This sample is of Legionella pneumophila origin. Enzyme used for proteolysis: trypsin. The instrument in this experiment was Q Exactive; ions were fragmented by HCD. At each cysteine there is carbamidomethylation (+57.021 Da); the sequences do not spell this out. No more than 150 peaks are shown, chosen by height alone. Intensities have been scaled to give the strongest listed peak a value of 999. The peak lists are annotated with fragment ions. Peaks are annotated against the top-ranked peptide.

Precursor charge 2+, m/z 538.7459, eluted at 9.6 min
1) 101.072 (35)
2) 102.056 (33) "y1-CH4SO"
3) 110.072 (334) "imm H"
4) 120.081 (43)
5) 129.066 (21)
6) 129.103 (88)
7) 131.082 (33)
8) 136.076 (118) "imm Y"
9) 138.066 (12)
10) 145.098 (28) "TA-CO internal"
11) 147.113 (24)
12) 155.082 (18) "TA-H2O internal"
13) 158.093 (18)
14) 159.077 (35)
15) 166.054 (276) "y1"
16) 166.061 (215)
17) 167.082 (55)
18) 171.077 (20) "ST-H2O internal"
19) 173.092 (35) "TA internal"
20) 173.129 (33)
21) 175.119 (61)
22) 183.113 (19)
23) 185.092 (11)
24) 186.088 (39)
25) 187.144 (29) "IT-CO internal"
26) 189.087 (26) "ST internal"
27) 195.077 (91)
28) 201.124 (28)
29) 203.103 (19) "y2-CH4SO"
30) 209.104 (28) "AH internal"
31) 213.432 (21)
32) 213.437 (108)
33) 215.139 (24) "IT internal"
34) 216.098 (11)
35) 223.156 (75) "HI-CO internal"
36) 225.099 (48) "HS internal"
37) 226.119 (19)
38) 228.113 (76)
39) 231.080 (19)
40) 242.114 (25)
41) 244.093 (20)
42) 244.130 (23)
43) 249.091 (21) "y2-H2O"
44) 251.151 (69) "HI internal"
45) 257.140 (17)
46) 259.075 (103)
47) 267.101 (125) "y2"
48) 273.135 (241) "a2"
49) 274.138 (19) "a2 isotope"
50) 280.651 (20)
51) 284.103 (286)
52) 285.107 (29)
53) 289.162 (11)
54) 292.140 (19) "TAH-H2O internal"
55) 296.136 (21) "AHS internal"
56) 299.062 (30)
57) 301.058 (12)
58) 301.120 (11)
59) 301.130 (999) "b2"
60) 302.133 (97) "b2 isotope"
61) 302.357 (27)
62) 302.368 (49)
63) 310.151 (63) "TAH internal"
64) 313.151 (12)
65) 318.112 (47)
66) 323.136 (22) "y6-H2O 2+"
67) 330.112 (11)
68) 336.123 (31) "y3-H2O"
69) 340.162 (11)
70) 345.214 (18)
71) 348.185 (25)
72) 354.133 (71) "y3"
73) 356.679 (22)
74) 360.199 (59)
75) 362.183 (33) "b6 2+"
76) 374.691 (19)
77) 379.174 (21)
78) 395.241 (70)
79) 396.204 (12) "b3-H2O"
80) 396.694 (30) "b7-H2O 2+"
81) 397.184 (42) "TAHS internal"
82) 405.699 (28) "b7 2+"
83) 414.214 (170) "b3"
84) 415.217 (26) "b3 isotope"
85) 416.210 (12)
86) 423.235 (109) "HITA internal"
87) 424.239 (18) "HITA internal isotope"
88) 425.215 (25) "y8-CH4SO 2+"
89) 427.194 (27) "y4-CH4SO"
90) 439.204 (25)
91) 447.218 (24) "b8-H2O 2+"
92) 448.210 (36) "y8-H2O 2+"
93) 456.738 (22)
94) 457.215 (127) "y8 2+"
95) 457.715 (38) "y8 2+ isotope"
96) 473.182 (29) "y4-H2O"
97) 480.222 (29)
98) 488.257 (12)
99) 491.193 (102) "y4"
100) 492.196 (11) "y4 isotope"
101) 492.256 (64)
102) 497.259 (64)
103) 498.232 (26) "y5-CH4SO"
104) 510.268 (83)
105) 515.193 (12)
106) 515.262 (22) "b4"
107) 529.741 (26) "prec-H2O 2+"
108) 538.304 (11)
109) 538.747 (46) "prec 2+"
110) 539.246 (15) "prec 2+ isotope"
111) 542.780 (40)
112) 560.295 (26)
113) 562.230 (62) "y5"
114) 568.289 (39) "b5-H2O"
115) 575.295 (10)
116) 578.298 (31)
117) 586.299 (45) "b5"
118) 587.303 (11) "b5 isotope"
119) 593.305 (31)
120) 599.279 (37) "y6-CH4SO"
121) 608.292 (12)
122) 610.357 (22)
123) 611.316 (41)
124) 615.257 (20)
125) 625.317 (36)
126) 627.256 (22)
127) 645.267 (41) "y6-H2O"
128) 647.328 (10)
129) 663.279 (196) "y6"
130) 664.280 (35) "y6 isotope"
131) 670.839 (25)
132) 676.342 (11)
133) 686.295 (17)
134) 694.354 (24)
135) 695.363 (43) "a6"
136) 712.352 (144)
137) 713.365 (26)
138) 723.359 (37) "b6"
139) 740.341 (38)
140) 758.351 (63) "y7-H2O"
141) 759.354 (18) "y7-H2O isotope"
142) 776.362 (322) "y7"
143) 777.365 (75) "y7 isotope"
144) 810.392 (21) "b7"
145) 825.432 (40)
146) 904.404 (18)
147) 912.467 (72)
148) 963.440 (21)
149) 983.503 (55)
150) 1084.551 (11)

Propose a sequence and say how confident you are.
{"YHITAHSTM[+15.9949]": 0.99}

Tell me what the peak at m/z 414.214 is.
At m/z 414.214: b3, corresponding to the first 3 residues (YHI), charge 1+.

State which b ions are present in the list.
b2, b3, b4, b5, b6 and b7.

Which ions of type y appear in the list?
y1, y2, y3, y4, y5, y6, y7 and y8.